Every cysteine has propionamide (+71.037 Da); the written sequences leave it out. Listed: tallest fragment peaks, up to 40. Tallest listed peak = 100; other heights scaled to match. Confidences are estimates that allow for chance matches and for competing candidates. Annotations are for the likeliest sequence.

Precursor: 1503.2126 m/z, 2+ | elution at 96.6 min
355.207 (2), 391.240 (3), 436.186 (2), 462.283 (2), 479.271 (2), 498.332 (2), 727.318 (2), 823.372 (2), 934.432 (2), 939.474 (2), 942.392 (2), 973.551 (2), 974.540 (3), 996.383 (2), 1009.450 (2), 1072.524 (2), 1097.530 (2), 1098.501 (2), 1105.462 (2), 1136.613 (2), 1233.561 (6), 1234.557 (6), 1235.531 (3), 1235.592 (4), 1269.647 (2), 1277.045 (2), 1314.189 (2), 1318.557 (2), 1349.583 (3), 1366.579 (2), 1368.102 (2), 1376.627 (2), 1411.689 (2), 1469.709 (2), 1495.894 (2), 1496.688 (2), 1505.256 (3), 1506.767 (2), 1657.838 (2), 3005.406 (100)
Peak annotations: 1234.557 y11 isotope, 1233.561 y11, 391.240 y3, 973.551 b10, 462.283 y4, 1136.613 b11, 1657.838 b15
Rank 1: LLVGAADGYLYMYNLDPQEGGECALMK (tentative)
Observed mass: 3004.411 Da

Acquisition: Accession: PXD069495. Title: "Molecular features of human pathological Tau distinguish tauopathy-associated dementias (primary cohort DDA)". The material is from Homo sapiens. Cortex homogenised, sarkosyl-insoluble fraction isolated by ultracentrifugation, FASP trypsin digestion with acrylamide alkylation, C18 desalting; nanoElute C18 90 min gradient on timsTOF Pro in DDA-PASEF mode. Sample conditions: material: cerebral cortex; clinical group: chronic traumatic encephalopathy; extract: sarkosyl-insoluble fraction. Enzyme used for proteolysis: trypsin. The data come from timsTOF Pro.